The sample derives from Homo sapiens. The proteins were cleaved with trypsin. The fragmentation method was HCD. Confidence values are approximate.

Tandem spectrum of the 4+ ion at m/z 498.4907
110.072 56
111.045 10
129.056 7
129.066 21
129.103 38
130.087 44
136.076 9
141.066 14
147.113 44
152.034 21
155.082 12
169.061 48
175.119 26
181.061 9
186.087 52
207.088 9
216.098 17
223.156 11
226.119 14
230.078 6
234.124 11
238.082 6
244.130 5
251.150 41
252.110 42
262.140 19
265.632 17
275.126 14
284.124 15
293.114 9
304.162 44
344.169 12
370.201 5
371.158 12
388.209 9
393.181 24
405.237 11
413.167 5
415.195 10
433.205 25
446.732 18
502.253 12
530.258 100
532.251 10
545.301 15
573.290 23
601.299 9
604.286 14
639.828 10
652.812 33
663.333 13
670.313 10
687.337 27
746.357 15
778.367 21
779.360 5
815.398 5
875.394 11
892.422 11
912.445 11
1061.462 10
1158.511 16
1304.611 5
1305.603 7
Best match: GQLHHNPGEETRLEMDK (prob. 99%)
Theoretical neutral mass: 1989.9327 Da; Precursor mass error: +0.5 ppm; Intensity explained: 44%; Species: Homo sapiens; Neutral mass: 1989.934 Da; Residues whose order the peaks leave open: G1-Q2, L3-H4, G8-E10, T11-E14
Peak labels:
110.072 56 H immonium
111.045 10 ?
129.056 7 ?
129.066 21 ?
129.103 38 y_1-H2O+
130.087 44 y_1-NH3+
136.076 9 ?
141.066 14 ?
147.113 44 y_1+
152.034 21 ?
155.082 12 ?
169.061 48 b_2-NH3+
175.119 26 ?
181.061 9 ?
186.087 52 b_2+
207.088 9 ?
216.098 17 ?
223.156 11 ?
226.119 14 ?
230.078 6 ?
234.124 11 ?
238.082 6 ?
244.130 5 y_2-H2O+
251.150 41 ?
252.110 42 ?
262.140 19 y_2+
265.632 17 ?
275.126 14 ?
284.124 15 int(PGE)
293.114 9 ?
304.162 44 ?
344.169 12 b_6++
370.201 5 ?
371.158 12 ?
388.209 9 int(LHH)
393.181 24 y_3+
405.237 11 ?
413.167 5 int(PGEE)
415.195 10 ?
433.205 25 ?
446.732 18 y_7++
502.253 12 y_8-H2O++
530.258 100 ?
532.251 10 ?
545.301 15 ?
573.290 23 b_5+
601.299 9 ?
604.286 14 y_10++
639.828 10 ?
652.812 33 y_11++
663.333 13 ?
670.313 10 b_6-NH3+
687.337 27 b_6+
746.357 15 ?
778.367 21 y_13++
779.360 5 ?
815.398 5 ?
875.394 11 ?
892.422 11 ?
912.445 11 ?
1061.462 10 ?
1158.511 16 ?
1304.611 5 y_11+
1305.603 7 ?